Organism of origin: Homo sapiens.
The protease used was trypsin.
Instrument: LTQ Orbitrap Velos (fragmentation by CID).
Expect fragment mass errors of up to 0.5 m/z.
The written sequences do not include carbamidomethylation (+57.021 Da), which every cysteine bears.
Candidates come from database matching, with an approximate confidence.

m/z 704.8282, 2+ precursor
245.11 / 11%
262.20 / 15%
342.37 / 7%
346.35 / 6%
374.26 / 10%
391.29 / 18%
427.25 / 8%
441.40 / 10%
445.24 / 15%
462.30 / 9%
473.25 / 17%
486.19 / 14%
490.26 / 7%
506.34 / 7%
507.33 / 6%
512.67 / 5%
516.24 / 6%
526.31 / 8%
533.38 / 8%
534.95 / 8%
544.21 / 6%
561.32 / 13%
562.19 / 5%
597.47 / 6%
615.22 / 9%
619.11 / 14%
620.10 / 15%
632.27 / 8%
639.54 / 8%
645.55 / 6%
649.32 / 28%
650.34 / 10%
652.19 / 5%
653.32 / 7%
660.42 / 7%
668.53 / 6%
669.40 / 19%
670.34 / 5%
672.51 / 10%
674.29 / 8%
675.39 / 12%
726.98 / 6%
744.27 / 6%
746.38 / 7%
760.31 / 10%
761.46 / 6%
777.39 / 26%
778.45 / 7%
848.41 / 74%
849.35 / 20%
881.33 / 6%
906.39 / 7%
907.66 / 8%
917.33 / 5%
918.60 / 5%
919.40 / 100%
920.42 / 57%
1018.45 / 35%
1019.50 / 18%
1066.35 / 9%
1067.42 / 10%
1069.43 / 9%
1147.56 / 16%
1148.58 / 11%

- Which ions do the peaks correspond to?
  [(486.19, "y4"), (649.32, "y5 +Y"), (777.39, "y6 +Q"), (848.41, "y7 +A"), (919.40, "y8 +A"), (1018.45, "y9 +V"), (1147.56, "y10 +E"), (262.20, "b2 +FN"), (391.29, "b3 +E"), (490.26, "b4 +V"), (561.32, "b5 +A"), (245.11, "b2-NH3"), (374.26, "b3-NH3"), (473.25, "b4-NH3"), (544.21, "b5-NH3"), (615.22, "b6-NH3"), (906.39, "b8-NH3"), (462.30, "a4"), (533.38, "a5"), (760.31, "b7 or y6-NH3"), (562.19, "b5 M+1"), (650.34, "y5 M+1"), (778.45, "y6 M+1"), (849.35, "y7 M+1"), (920.42, "y8 M+1"), (1019.50, "y9 M+1"), (1148.58, "y10 M+1")]

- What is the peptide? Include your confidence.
  FNEVAAQYSEDK(+8.01) (confidence 99%)

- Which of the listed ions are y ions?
  y4, y5, y6, y7, y8, y9 and y10.

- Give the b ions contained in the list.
  b2, b3, b4 and b5.

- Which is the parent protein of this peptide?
  Peptidyl-prolyl cis-trans isomerase NIMA-interacting 4 (PIN4, Q9Y237), residues 64 to 75.